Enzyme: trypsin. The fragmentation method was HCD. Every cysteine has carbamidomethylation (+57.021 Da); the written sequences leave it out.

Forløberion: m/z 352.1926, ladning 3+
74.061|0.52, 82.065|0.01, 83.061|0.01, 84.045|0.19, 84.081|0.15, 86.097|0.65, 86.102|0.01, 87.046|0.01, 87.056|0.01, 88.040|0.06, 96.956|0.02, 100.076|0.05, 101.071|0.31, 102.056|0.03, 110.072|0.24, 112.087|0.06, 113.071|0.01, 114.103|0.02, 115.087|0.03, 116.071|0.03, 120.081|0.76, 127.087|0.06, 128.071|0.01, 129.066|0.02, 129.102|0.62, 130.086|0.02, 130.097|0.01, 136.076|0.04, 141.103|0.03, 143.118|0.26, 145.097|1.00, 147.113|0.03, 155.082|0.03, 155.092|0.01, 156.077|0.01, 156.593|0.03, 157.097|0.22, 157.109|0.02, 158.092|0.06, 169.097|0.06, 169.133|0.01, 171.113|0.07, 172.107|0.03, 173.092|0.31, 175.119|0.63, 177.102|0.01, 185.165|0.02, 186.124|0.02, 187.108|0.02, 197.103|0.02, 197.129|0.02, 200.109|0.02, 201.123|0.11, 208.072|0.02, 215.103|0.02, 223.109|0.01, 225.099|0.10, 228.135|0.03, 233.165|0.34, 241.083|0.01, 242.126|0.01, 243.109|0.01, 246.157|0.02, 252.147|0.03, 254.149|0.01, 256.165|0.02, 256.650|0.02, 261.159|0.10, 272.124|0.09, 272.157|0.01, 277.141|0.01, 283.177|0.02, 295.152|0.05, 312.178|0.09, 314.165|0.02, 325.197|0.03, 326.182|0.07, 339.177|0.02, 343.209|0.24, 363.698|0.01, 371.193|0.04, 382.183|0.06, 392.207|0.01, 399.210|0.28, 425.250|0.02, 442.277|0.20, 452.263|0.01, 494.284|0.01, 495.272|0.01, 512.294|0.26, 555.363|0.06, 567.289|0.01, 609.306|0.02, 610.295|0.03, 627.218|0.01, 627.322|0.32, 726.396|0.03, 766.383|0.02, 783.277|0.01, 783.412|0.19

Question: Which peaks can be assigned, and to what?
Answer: a1 74.061; immonium L/I 86.097; immonium D 88.040; immonium H 110.072; immonium R-NH3 112.087; int VG-CO 129.102; int AV-CO 143.118; a2 145.097; b2-H2O 155.082; y2++ 156.593; int VG 157.097; y1-H2O 157.109; y1-NH3 158.092; int AV 171.113; b2 173.092; y1 175.119; int VD-CO 187.108; int SH-CO 197.103; y3++ 200.109; int IS 201.123; int VD 215.103; int SH 225.099; int AVG 228.135; b3-H2O 254.149; int VGV 256.165; y4++ 256.650; int GVD 272.124; y2-NH3 295.152; y2 312.178; y5++ 314.165; y6++ 363.698; int VGVD 371.193; y3-NH3 382.183; y7++ 392.207; y3 399.210; y4-H2O 494.284; y4-NH3 495.272; y4 512.294; y5-H2O 609.306; y5-NH3 610.295; y5 627.322; y6 726.396; y7-NH3 766.383; y7 783.412

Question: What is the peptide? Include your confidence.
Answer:
  TAVGVDISHR (0.99)

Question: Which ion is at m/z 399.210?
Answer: m/z 399.210 is due to y3, that is, the last 3 residues (SHR), charge 1+.

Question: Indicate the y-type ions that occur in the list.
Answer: y1, y2, y3, y4, y5, y6 and y7.